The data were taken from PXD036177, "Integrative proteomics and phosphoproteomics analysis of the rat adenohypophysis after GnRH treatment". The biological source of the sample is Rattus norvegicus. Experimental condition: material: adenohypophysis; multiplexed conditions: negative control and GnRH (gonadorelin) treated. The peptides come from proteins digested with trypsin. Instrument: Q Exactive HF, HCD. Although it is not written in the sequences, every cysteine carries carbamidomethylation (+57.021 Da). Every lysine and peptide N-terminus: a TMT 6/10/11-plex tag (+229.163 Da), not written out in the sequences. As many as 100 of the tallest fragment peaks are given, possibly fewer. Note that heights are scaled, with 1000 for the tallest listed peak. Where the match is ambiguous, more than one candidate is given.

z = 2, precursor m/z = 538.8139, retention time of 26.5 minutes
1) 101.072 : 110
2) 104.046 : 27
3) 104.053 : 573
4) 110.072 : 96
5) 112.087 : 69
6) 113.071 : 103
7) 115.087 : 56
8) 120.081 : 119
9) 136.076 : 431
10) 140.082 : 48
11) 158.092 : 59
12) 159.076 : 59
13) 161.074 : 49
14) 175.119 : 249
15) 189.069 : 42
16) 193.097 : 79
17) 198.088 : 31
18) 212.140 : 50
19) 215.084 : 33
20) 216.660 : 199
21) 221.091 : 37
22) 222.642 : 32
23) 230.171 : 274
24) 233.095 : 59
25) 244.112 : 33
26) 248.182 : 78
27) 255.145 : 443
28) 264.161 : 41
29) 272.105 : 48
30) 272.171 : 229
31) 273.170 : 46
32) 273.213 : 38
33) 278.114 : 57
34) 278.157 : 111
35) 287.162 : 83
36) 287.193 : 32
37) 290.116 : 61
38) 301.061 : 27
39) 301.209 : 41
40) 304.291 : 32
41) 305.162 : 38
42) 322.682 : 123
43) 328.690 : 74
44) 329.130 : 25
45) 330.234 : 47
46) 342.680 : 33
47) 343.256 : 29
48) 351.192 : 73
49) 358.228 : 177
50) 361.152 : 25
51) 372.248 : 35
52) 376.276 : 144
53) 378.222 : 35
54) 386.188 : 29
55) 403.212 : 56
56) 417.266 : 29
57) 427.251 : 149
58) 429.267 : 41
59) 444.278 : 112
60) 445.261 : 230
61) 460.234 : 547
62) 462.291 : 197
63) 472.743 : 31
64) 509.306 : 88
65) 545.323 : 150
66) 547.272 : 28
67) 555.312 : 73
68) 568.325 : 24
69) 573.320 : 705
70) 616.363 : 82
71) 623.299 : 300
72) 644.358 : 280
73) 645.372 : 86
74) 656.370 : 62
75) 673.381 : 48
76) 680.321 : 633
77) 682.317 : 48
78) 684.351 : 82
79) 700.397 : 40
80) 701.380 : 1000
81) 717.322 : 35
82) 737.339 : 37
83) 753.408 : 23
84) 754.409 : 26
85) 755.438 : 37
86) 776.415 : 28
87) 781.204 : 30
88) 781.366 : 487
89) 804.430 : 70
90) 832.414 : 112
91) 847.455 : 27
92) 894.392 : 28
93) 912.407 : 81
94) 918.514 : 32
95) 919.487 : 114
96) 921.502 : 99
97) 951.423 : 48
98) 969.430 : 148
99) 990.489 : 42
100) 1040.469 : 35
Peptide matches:
  AAHFVFR: 0.90
Mods: only the fixed ones
Elemental formula: C49[13C]4H78N13[15N]O10
Theoretical neutral mass: 1075.6130 Da
Error: +0.2 ppm
Taxon: Rattus norvegicus
Residues the ladder does not order: none
Fragment matches:
  110.072 imm. H
  112.087 imm. R-NH3
  120.081 imm. F
  158.092 y1-NH3
  175.119 y1
  230.171 cleaved tag
  273.213 a1
  301.209 b1
  305.162 y2-NH3
  328.690 b4²⁺
  372.248 b2
  378.222 b5²⁺
  509.306 b3
  568.325 y4
  656.370 b4
  755.438 b5
  776.415 y6
Likely co-fragmented peptide: GASQAGMTGYGMPR/3 at m/z 538.26, with y2 272.171, b2 358.228, y3 403.212, b3 445.261, y4 460.234, b4 573.320, y5 623.299, b5 644.358, y6 680.321, b6 701.380, y7 781.366, b7 832.414, y8 912.407, y9 969.430, b9 990.489, y10 1040.469